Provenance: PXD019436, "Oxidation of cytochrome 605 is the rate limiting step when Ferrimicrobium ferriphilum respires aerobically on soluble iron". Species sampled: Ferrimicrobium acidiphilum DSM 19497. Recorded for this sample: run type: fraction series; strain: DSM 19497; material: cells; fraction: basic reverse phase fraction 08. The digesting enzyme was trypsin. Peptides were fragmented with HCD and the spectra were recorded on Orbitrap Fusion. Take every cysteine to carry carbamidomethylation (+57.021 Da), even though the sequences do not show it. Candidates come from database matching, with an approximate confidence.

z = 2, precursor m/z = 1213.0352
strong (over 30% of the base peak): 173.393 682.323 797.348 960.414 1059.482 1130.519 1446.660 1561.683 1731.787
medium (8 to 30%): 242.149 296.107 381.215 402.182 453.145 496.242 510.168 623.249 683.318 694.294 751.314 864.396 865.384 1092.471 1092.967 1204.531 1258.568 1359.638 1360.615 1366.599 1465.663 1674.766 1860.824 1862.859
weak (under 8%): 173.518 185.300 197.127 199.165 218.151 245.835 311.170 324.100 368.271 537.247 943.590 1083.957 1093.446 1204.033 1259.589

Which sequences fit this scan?
1. LQCYEGIDSTQAVYDWDYAK | confident, 99%

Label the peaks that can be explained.
218.151 [y2], 242.149 [b2], 296.107 [internal CY-CO], 324.100 [internal CY], 381.215 [y3], 402.182 [b3], 453.145 [internal CYE], 496.242 [y4], 510.168 [internal CYEG], 682.323 [y5], 694.294 [b5], 751.314 [b6], 797.348 [y6], 864.396 [b7], 960.414 [y7], 1059.482 [y8], 1083.957 [y18-NH3++], 1092.471 [y18++], 1092.967 [y18++ 13C], 1130.519 [y9], 1204.033 [prec-H2O++], 1204.531 [prec-NH3++], 1258.568 [y10], 1359.638 [y11], 1366.599 [b12], 1446.660 [y12], 1465.663 [b13], 1561.683 [y13], 1674.766 [y14], 1731.787 [y15], 1860.824 [y16]

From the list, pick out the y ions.
y2, y3, y4, y5, y6, y7, y8, y9, y10, y11, y12, y13, y14, y15, y16 and y18.